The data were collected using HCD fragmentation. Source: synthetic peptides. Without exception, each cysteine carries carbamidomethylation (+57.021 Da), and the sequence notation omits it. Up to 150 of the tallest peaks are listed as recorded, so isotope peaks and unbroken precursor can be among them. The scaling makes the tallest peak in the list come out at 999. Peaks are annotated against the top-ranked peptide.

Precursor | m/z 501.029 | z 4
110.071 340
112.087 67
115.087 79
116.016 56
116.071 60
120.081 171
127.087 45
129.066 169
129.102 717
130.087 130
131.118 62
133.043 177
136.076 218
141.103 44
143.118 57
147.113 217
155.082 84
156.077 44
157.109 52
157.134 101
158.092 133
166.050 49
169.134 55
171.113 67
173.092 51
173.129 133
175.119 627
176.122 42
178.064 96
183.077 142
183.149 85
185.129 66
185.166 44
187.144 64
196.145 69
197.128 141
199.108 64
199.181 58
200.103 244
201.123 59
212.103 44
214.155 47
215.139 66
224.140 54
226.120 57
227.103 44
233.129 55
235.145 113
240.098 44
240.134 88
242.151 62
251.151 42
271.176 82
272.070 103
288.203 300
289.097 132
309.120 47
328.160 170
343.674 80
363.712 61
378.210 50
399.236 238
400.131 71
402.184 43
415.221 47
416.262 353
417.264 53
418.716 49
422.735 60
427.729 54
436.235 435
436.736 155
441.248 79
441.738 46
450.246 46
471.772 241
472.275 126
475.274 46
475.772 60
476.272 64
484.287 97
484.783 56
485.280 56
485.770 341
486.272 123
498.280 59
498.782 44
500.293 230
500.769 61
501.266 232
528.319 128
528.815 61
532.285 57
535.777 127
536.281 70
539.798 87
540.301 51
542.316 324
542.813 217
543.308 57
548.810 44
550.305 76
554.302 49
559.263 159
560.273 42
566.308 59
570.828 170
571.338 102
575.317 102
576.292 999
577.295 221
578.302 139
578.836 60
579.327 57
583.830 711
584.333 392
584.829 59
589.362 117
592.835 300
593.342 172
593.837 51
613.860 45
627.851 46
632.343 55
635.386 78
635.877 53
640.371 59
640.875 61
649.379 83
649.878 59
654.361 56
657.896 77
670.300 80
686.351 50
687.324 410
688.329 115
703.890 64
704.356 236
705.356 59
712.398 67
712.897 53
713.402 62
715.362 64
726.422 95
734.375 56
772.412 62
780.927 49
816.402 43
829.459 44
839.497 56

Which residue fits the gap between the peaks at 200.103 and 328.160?
The distance between the peaks is 128.057, which fits the residue mass of glutamine (Q), 128.059.

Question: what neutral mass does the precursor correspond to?
2000.087 Da, obtained as 4 × (m/z − 1.00728).

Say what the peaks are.
175.119 (y1 +R) | 288.203 (y2 +L) | 416.262 (y3 +Q) | 576.292 (y4 +C) | 704.356 (y5 +Q) | 712.398 (y11²⁺) | 475.274 (y11³⁺) | 780.927 (y12²⁺ +H) | 200.103 (b2 +AQ) | 328.160 (b3 +Q) | 441.248 (b4 +L) | 715.362 (b6 +HH) | 436.235 (b7²⁺ +R) | 485.770 (b8²⁺ +V) | 542.316 (b9²⁺ +L) | 592.835 (b10²⁺ +T) | 649.379 (b11²⁺ +L) | 157.109 (y1-H2O) | 158.092 (y1-NH3) | 271.176 (y2-NH3) | 399.236 (y3-NH3) | 559.263 (y4-NH3) | 687.324 (y5-NH3) | 703.890 (y11-NH3²⁺) | 772.412 (y12-NH3²⁺) | 183.077 (b2-NH3) | 583.830 (b10-H2O²⁺) | 640.371 (b11-H2O²⁺) | 187.144 (internal LT-CO) | 197.128 (internal LT-H2O) | 214.155 (internal QL-CO) | 215.139 (internal LT) | 242.151 (internal QL) | 251.151 (internal LH) | 289.097 (internal QC) | 110.071 (immonium H) | 112.087 (immonium R-NH3) | 133.043 (immonium C(cam)) | 176.122 (y1 iso1) | 417.264 (y3 iso1) | 436.736 (b7²⁺ iso1) | 486.272 (b8²⁺ iso1) | 542.813 (b9²⁺ iso1) | 577.295 (y4 iso1) | 578.302 (y4 iso2) | 584.333 (b10-H2O²⁺ iso1) | 584.829 (b10-H2O²⁺ iso2) | 593.342 (b10²⁺ iso1) | 640.875 (b11-H2O²⁺ iso1) | 649.878 (b11²⁺ iso1) | 688.329 (y5-NH3 iso1) | 705.356 (y5 iso1) | 712.897 (y11²⁺ iso1) | 713.402 (y11²⁺ iso2)

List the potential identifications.
1) AQQLHHRVLTLQCQLR (prob. 0.99)

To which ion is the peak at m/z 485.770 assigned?
The peak at m/z 485.770 belongs to b8²⁺, i.e. the first 8 residues (AQQLHHRV), charge 2+.

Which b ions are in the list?
b2, b3, b4, b6, b7, b8, b9, b10 and b11.

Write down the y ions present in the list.
y1, y2, y3, y4, y5, y11 and y12.